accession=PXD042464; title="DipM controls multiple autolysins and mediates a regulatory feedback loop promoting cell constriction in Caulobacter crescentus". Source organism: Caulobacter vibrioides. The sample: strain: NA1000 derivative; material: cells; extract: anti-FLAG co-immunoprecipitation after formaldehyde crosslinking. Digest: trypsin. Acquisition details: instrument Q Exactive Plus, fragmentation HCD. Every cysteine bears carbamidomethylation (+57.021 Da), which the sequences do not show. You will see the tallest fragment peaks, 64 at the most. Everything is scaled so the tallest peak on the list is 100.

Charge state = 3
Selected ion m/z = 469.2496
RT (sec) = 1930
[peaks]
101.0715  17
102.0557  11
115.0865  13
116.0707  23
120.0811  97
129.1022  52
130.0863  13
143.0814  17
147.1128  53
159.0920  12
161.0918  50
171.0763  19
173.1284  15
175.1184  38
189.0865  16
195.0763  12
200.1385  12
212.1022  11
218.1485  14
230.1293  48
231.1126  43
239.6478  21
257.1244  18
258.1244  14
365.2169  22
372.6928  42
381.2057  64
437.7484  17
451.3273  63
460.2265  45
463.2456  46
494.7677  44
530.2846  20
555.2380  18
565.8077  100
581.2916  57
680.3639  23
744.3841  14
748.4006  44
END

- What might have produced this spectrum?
  QFAANLPADRFR (0.99)

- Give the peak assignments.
  101.0715: a1 | 115.0865: int AA-CO | 120.0811: Imm-F | 143.0814: int AA | 175.1184: y1 | 239.6478: y3 2+ | 257.1244: int AAN | 258.1244: b2-H2O | 372.6928: y6-NH3 2+ | 381.2057: y6 2+ | 437.7484: y7 2+ | 463.2456: parent-H2O 3+ | 494.7677: y8 2+ | 530.2846: y9 2+ | 565.8077: y10 2+ | 744.3841: y6-NH3

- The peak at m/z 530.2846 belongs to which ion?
  At m/z 530.2846 the ion is y9 2+, which denotes the last 9 residues (ANLPADRFR), charge 2+.

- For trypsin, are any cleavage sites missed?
  1; cleavage was missed after R10.

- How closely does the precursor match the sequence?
  Theoretical m/z 469.2494; mass error +0.5 ppm.